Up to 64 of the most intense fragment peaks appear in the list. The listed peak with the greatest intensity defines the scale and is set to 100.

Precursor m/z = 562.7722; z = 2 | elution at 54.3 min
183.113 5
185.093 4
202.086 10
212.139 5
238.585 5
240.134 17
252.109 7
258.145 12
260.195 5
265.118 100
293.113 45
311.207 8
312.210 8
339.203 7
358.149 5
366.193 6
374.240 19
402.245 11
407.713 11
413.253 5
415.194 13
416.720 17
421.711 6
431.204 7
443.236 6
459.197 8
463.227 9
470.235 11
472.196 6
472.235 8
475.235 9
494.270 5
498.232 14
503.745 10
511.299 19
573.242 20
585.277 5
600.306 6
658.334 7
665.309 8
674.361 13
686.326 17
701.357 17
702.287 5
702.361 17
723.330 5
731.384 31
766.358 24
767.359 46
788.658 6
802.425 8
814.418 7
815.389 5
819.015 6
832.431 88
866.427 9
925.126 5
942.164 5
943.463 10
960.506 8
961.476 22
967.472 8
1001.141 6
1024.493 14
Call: YETGYHNIK 99%
Modifications: none
Chemical formula: C51H73N13O16
Matched intensity: 50%
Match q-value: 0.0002
Organism: Chlorobaculum tepidum
Precursor neutral mass: 1123.530 Da
Interpreted peaks: y2+ 260.195 | y3+ 374.240 | y4+ 511.299 | y5+ 674.361 | y6+ 731.384 | y6++ 366.193 | y7+ 832.431 | y7++ 416.720 | y8+ 961.476 | b2+ 293.113 | y4-NH3+ 494.270 | y7-H2O+ 814.418 | y7-H2O++ 407.713 | y8-H2O+ 943.463 | y8-H2O++ 472.235 | a2+ 265.118 | int(HN) 252.109 | int(GYH) 358.149 | int(TGYH) 459.197 | int(GYHN) 472.196

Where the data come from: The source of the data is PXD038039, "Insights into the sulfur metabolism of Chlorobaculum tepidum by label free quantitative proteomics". Material from Chlorobaculum tepidum TLS was analysed. The sample: material: whole cell lysate; time: 20 hours post incubation. Proteolytic enzyme: trypsin. The spectra were recorded with HCD fragmentation.